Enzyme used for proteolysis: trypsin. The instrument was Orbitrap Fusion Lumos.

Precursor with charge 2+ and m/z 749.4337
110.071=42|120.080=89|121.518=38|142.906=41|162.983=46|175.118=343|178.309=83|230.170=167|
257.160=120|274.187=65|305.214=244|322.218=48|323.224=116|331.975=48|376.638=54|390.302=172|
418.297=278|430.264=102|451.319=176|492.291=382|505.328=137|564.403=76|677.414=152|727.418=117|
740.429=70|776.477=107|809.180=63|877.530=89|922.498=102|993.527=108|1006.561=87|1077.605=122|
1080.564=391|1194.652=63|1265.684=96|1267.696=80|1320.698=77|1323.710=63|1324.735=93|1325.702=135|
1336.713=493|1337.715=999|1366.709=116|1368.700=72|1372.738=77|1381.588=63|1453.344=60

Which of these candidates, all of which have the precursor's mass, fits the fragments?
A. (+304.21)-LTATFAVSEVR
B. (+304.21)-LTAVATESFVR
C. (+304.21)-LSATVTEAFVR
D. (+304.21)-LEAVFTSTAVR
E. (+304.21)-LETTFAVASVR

(+304.21)-LSATVTEAFVR (C). Matches among the b and y ions: 4 for A, 5 for B, 13 for C, 4 for D and 4 for E.

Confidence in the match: 0.99
Assigned peaks:
120.080	immonium F
175.118	y(1)
257.160	y(2)-NH3
274.187	y(2)
305.214	whole tag
390.302	a(1)
418.297	b(1)
492.291	y(4)
505.328	b(2)
677.414	b(4)
740.429	precursor-H2O++
776.477	b(5)
877.530	b(6)
922.498	y(8)
993.527	y(9)
1006.561	b(7)
1077.605	b(8)
1080.564	y(10)